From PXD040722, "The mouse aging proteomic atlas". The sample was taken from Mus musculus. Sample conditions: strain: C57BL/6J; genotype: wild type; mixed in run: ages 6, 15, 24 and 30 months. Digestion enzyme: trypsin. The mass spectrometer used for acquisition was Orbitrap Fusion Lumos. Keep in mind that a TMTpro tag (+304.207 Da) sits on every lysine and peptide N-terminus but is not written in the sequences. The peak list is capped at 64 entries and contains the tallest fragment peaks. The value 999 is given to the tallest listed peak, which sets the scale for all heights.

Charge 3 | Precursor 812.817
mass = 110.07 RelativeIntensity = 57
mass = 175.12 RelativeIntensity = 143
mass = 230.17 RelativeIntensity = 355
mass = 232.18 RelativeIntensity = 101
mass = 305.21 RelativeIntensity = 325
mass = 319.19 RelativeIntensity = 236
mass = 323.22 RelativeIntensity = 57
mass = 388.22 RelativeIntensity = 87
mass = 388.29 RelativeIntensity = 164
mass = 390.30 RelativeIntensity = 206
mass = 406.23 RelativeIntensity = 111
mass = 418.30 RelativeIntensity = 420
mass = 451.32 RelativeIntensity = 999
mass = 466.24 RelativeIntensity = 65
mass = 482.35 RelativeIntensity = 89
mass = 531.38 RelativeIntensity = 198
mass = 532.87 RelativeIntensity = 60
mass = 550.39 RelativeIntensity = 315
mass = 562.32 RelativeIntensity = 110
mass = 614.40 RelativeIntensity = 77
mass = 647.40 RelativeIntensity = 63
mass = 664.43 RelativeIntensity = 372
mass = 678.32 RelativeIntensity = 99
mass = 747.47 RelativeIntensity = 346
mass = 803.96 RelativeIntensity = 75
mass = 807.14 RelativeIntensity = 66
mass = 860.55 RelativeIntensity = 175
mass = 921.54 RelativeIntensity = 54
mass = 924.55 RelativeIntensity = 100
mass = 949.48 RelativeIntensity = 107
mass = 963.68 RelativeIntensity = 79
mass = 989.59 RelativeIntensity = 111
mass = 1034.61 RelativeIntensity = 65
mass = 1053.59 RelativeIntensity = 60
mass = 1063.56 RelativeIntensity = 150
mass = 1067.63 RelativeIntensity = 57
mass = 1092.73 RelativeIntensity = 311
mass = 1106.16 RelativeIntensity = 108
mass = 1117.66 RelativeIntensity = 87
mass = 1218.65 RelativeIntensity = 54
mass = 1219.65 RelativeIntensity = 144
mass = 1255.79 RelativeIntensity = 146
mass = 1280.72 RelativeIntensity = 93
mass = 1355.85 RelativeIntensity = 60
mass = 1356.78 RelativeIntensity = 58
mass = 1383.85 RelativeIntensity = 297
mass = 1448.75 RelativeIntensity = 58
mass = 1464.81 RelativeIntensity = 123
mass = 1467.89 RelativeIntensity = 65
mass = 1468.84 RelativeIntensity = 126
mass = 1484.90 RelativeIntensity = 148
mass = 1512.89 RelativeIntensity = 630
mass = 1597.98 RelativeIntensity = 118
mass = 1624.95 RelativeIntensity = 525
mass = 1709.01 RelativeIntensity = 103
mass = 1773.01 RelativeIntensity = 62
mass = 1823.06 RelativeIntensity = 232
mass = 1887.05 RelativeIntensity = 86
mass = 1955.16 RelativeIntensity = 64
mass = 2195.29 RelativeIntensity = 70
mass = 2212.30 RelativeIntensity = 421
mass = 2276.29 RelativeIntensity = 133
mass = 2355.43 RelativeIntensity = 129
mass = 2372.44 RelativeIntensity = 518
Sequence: LLKEYQELM(ox)NVK
Match confidence: confident, 99%
Calculated mass: 2435.4280 Da
Intensity explained: 56%
Bonds covered: 10 of 11
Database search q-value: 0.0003
Neutral mass: 2435.429 Da
Residues whose order the peaks leave open: L8-M9
Interpreted peaks:
305.21 → tag ion
390.30 → a1+
418.30 → b1+
451.32 → y1+
482.35 → b3++
531.38 → b2+
550.39 → y2+
647.40 → y3-NH3+
664.43 → y3+
747.47 → y4-CH4SO+
807.14 → prec-NH3+++
860.55 → y5-CH4SO+
924.55 → y5+
963.68 → b3+
989.59 → y6-CH4SO+
1053.59 → y6+
1092.73 → b4+
1117.66 → y7-CH4SO+
1255.79 → b5+
1280.72 → y8-CH4SO+
1355.85 → a6+
1383.85 → b6+
1484.90 → a7+
1512.89 → b7+
1709.01 → b9-CH4SO+
1773.01 → b9+
1823.06 → b10-CH4SO+
1887.05 → b10+
1955.16 → y11-CH4SO+